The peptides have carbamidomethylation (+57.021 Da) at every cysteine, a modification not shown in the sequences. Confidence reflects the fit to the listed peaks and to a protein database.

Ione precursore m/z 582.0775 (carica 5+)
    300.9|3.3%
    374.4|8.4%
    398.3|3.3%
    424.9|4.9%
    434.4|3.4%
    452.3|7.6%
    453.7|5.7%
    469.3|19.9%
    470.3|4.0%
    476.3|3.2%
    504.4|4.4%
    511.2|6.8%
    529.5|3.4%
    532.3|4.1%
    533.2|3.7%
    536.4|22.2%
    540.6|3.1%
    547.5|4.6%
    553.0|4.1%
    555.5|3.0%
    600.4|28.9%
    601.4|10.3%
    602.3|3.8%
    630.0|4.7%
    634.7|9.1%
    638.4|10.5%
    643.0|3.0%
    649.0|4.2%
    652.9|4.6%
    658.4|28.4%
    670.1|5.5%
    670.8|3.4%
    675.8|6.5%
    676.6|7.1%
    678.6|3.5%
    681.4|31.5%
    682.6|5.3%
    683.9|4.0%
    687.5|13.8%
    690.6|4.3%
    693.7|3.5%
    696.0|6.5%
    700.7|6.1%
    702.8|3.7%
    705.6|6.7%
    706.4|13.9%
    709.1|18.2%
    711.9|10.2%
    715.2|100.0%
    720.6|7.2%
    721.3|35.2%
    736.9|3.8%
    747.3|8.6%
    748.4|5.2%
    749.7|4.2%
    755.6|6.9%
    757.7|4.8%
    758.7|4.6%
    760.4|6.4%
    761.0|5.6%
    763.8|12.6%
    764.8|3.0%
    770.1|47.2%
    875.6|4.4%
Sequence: DDGSVKRLRRECPNCGASTFMANHK
Estimated confidence: 90%
Could also be: n/a
Chemical formula: C117H192N42O39S3
Mass error: +0.6 ppm
Cleavages seen: 6 of 24
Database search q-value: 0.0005
Measured neutral mass: 2905.351 Da
Assignments:
y_3 398.3
y_4 469.3
y_5 600.4
y_6 747.3
y_6²⁺ 374.4
b_16³⁺ 634.7
b_17³⁺ 658.4
b_20³⁺ 770.1
y_13-H2O²⁺ 709.1
y_4 isotope 470.3
y_5 isotope 601.4
y_6 isotope 748.4

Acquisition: The sample was obtained from Schizosaccharomyces pombe OY26. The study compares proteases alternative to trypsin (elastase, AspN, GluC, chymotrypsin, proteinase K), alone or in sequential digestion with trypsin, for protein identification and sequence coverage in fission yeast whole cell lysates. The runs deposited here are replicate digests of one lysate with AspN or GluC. Sample details: strain: oy26; material: whole cell lysate; extract: in-gel digest with AspN. Digest: Asp-N. How were the spectra acquired? On LTQ Orbitrap Elite, using CID. Low-resolution MS/MS; allow 0.5 m/z on fragment masses.